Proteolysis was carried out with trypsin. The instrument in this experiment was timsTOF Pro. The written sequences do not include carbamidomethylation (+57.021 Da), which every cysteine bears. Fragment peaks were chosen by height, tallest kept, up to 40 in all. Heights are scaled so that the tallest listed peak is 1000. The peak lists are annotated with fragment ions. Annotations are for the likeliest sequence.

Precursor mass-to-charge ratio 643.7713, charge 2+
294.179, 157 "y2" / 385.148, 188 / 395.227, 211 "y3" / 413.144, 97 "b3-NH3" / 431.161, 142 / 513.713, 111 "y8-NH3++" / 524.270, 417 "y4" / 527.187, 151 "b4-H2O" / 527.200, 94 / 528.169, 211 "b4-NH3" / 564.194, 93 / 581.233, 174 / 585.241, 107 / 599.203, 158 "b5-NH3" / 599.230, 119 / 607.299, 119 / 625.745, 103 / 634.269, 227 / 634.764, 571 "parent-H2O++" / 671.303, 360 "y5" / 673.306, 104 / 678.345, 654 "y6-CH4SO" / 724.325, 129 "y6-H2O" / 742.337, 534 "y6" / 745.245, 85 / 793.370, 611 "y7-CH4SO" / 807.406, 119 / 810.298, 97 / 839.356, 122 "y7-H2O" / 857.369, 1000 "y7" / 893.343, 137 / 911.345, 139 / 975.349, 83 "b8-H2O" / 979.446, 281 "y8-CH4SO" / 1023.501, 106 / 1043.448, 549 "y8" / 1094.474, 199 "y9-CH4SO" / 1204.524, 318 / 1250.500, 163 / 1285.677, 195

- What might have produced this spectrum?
  QDWDAM[Oxidation]ETFK
Est. probability: 0.99

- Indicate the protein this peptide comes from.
  Ig-like domain-containing protein (A0A8C9Z0D7, Sander lucioperca), residues 143 to 152; the same sequence is also encoded elsewhere (other genes: 3).